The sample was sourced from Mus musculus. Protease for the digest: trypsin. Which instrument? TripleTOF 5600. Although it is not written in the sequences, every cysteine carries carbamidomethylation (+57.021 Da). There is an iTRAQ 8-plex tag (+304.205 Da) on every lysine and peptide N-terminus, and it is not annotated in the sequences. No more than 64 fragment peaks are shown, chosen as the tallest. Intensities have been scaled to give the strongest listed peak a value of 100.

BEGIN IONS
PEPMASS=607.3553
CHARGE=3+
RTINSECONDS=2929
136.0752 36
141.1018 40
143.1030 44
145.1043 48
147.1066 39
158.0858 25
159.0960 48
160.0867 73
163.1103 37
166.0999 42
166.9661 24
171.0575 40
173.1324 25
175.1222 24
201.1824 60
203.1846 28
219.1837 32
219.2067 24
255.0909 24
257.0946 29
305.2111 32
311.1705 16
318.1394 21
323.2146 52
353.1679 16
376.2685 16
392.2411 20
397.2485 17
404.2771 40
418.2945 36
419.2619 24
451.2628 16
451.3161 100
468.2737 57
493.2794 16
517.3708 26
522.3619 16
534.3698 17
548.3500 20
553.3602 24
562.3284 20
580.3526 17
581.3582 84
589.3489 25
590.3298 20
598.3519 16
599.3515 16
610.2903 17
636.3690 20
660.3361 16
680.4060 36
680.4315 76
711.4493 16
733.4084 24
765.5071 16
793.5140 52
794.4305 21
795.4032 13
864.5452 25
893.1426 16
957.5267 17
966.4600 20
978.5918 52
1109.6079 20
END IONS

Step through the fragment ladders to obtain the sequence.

Neutral mass 1819.044 Da (precursor m/z 607.3553, 3+).

Start at 1.007 (a proton) and follow the b series from the N-terminus:
b1 468.2737: +467.2664 = Y with the terminal +304.21
b2 581.3582: +113.0845 = L/I
b3 680.4315: +99.0733 = V
b4 793.5140: +113.0825 = L/I
b5 864.5452: +71.0312 = A
b6 978.5918: +114.0466 = N
Delta mass, final b ion to full peptide (MH+ minus water): 823.45 = a gap, not read here

The steps fix YLVLAN{823.45}, where a mass stands for residues that they leave open. L = Leu or Ile.

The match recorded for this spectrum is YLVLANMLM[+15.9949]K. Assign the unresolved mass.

823.45 = MLM[+15.9949]K[+304.2054] (calculated 823.460)
Whole peptide: calculated 1819.056 Da, measured 1819.044.

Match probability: 0.95
Peak identities: 451.32 [y1], 598.35 [y2], 468.27 [b1], 581.36 [b2], 680.43 [b3], 793.51 [b4], 864.55 [b5], 978.59 [b6], 553.36 [a2], 136.08 [imm Y], 305.21 [tag ion]